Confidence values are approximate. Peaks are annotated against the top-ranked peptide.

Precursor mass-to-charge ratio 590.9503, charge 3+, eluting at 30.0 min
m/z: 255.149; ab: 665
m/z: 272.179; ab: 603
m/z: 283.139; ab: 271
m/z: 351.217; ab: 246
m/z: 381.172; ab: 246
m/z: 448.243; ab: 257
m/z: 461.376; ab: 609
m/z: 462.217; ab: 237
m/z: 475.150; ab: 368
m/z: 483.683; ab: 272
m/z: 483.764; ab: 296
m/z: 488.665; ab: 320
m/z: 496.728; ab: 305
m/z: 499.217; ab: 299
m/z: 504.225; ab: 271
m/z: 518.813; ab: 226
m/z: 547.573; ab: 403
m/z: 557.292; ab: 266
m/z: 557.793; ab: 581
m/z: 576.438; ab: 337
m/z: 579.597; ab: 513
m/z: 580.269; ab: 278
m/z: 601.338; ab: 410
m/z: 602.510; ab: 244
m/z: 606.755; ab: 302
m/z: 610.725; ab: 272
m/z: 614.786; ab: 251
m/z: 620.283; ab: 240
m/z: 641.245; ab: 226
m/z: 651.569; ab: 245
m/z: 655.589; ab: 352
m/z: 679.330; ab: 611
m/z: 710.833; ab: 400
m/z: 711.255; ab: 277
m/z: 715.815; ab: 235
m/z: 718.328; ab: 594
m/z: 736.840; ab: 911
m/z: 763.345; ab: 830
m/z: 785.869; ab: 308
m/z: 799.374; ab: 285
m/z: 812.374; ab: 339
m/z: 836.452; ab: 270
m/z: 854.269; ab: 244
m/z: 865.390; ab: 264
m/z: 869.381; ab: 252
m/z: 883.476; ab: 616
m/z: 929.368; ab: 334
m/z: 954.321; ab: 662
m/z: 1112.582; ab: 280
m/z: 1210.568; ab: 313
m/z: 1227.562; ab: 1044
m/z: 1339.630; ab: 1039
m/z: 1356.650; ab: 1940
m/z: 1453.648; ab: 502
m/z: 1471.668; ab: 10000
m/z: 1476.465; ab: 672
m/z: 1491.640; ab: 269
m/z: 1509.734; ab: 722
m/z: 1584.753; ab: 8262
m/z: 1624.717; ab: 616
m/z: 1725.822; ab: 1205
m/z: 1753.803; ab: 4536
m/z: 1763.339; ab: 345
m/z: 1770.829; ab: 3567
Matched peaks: {"1471.668": "y13+", "1584.753": "y14+", "1770.829": "prec+", "1356.650": "y12+", "1339.630": "y12-NH3+", "763.345": "b13++", "1624.717": "b14+", "272.179": "a2+", "1453.648": "y13-H2O+", "1210.568": "y11-NH3+", "1112.582": "y10+", "641.245": "b5-H2O+"}
Call: WLDEDNNANRPEAVK - probable
Modified residues: none
Molecular formula: C75H115N23O27
Calculated monoisotopic mass: 1769.8333 Da
Mass error: -2.4 ppm
Share of listed intensity explained: 53%
Backbone bonds with an ion: 6 of 14
Measured neutral mass: 1769.829 Da
Stretches of unproven order: E4-D5, N6-A13

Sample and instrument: Enzymatic digestion was performed using trypsin. The peptides were measured on timsTOF Pro.